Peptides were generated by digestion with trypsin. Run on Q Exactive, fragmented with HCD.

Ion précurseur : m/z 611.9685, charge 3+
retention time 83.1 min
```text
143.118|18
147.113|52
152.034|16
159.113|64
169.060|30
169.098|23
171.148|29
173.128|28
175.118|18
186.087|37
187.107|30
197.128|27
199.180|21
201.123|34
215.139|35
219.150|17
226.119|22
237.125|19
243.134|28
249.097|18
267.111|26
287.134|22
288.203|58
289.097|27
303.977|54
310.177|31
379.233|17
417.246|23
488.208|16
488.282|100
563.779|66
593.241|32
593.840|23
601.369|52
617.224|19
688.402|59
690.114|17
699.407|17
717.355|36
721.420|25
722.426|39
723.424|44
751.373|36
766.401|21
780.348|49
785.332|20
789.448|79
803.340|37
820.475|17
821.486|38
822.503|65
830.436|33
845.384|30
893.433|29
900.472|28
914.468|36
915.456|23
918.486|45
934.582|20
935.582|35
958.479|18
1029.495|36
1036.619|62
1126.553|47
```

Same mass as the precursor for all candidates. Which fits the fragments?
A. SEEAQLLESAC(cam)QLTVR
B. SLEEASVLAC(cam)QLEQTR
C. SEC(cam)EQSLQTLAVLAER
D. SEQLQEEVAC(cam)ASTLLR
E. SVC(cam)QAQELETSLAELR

Best fit: E
Matching b and y ions: 1 for A, 3 for B, 2 for C, 2 for D and 10 for E.

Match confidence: 90%
Explained peaks: 159.113 = a2, 169.098 = b2-H2O, 175.118 = y1, 187.107 = b2, 288.203 = y2, 417.246 = y3, 488.282 = y4, 601.369 = y5, 688.402 = y6, 785.332 = b7-H2O, 789.448 = y7, 803.340 = b7, 900.472 = y8-H2O, 918.486 = y8